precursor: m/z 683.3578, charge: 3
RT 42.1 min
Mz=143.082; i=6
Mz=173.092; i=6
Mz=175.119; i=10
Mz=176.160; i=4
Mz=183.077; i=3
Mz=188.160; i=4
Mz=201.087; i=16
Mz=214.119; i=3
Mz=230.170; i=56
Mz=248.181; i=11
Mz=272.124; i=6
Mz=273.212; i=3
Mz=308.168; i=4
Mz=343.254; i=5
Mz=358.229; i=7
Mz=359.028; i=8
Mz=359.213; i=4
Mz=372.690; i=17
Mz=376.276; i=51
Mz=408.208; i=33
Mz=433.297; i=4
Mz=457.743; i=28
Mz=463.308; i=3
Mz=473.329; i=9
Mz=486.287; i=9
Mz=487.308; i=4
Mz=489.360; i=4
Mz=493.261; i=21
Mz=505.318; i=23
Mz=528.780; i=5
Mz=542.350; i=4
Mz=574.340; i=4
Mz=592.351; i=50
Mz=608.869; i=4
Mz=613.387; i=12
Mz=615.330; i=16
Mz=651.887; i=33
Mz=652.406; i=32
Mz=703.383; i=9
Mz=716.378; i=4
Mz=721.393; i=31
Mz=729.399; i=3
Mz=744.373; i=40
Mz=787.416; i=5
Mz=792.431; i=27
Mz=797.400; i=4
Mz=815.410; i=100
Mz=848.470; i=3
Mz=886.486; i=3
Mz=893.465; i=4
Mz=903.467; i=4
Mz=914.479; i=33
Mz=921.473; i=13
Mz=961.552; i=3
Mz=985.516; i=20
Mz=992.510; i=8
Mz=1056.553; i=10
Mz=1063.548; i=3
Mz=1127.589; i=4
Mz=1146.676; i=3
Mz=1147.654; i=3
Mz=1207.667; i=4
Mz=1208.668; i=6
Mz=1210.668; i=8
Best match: [+229.1629]-QQEEAVAAAEAESEK[+229.1629]
Match probability: 99%
Modified residues: a TMT 6/10/11-plex tag on the N-terminus and a TMT 6/10/11-plex tag on K15 | Chemical formula: C80[13C]8H144N20[15N]2O33 | Source protein: Pre-mRNA-splicing factor CWC22 homolog (ncm, Q9VJ87) | Protein positions: 104-118 | Organism: Drosophila melanogaster | Neutral mass: 2047.052 Da | Stretches of unproven order: none
Peaks accounted for:
Mz=143.082; i=6; ann=internal AA
Mz=173.092; i=6; ann=internal EA-CO
Mz=175.119; i=10; ann=none
Mz=176.160; i=4; ann=none
Mz=183.077; i=3; ann=internal EA-H2O
Mz=188.160; i=4; ann=none
Mz=201.087; i=16; ann=internal EA
Mz=214.119; i=3; ann=internal AAA
Mz=230.170; i=56; ann=whole tag
Mz=248.181; i=11; ann=none
Mz=272.124; i=6; ann=internal AAE
Mz=273.212; i=3; ann=none
Mz=308.168; i=4; ann=none
Mz=343.254; i=5; ann=none
Mz=358.229; i=7; ann=b1
Mz=359.028; i=8; ann=none
Mz=359.213; i=4; ann=none
Mz=372.690; i=17; ann=none
Mz=376.276; i=51; ann=y1
Mz=408.208; i=33; ann=none
Mz=433.297; i=4; ann=none
Mz=457.743; i=28; ann=none
Mz=463.308; i=3; ann=none
Mz=473.329; i=9; ann=none
Mz=486.287; i=9; ann=b2
Mz=487.308; i=4; ann=y2-H2O
Mz=489.360; i=4; ann=none
Mz=493.261; i=21; ann=none
Mz=505.318; i=23; ann=y2
Mz=528.780; i=5; ann=none
Mz=542.350; i=4; ann=none
Mz=574.340; i=4; ann=y3-H2O
Mz=592.351; i=50; ann=y3
Mz=608.869; i=4; ann=none
Mz=613.387; i=12; ann=none
Mz=615.330; i=16; ann=b3
Mz=651.887; i=33; ann=none
Mz=652.406; i=32; ann=none
Mz=703.383; i=9; ann=y4-H2O
Mz=716.378; i=4; ann=a4
Mz=721.393; i=31; ann=y4
Mz=729.399; i=3; ann=none
Mz=744.373; i=40; ann=b4
Mz=787.416; i=5; ann=a5
Mz=792.431; i=27; ann=y5
Mz=797.400; i=4; ann=b5-H2O
Mz=815.410; i=100; ann=b5
Mz=848.470; i=3; ann=none
Mz=886.486; i=3; ann=a6
Mz=893.465; i=4; ann=none
Mz=903.467; i=4; ann=y6-H2O
Mz=914.479; i=33; ann=b6
Mz=921.473; i=13; ann=y6
Mz=961.552; i=3; ann=none
Mz=985.516; i=20; ann=b7
Mz=992.510; i=8; ann=y7
Mz=1056.553; i=10; ann=b8
Mz=1063.548; i=3; ann=y8
Mz=1127.589; i=4; ann=b9
Mz=1146.676; i=3; ann=none
Mz=1147.654; i=3; ann=none
Mz=1207.667; i=4; ann=none
Mz=1208.668; i=6; ann=none
Mz=1210.668; i=8; ann=none

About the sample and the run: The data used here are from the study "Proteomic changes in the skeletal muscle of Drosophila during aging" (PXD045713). The origin of the sample is Drosophila melanogaster. Conditions of this sample: run type: fraction series; strain: w1118; material: thorax (skeletal muscle), male; mixed conditions: age 1 week and 8 weeks; fraction: 15. The sample was digested using trypsin. Precursors were fragmented using HCD; instrument: Orbitrap Fusion.